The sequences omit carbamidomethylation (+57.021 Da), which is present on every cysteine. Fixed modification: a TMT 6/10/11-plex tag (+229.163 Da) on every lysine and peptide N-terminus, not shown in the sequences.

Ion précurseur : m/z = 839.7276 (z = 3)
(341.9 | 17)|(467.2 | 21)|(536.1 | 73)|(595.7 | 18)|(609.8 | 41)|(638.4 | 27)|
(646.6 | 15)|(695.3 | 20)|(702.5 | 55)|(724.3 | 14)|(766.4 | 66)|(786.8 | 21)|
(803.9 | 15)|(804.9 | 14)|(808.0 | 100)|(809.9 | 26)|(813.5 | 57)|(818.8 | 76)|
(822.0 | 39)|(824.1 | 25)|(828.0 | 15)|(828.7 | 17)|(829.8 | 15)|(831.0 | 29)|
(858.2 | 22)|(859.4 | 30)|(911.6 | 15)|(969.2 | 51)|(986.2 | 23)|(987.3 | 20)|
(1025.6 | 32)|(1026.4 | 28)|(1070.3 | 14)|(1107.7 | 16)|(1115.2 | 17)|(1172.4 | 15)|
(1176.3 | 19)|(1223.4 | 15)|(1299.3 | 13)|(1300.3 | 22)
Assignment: TVHDMEQ[Deamidated]FGQQQYDIYER
Confidence in the match: 0.75
Also possible: TVHDMEQFGQQQYDIYER via the M+1 peak - 0.10; anything else - 0.15
From protein: Plakophilin-4 (PKP4, Q99569); Organism: Homo sapiens; Measured neutral mass: 2516.161 Da
Annotated peaks (top candidate):
- 536.1: b7++
- 766.4: b11++
- 813.5: b5+
- 702.5: b10++
- 969.2: b14++
- 609.8: b8++
- 638.4: b9++
- 986.2: y7+
- 858.2: y6+
- 467.2: y3+
- 695.3: y5+
- 341.9: b4++
- 1107.7: b16++
- 1172.4: b17++
- 1299.3: y10+

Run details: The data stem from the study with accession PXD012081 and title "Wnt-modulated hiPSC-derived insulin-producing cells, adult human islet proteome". organism=Homo sapiens. Cells and islets lysed, FASP digestion, TMT 11-plex labelling, offline basic pH reversed-phase fractionation into 12 fractions; nanoLC (Accucore C18, 2.5 h gradient) on Orbitrap Fusion with multi-notch SPS-MS3 quantification. Sample details: run type: fraction series; material: hiPSC-derived pancreatic endocrine cells and adult pancreatic islets (mixed in TMT pool); extract: basic pH reversed-phase peptide fraction. The protease used was trypsin. How were the spectra acquired? On Orbitrap Fusion, using CID. Fragment m/z values are accurate only to about 0.5.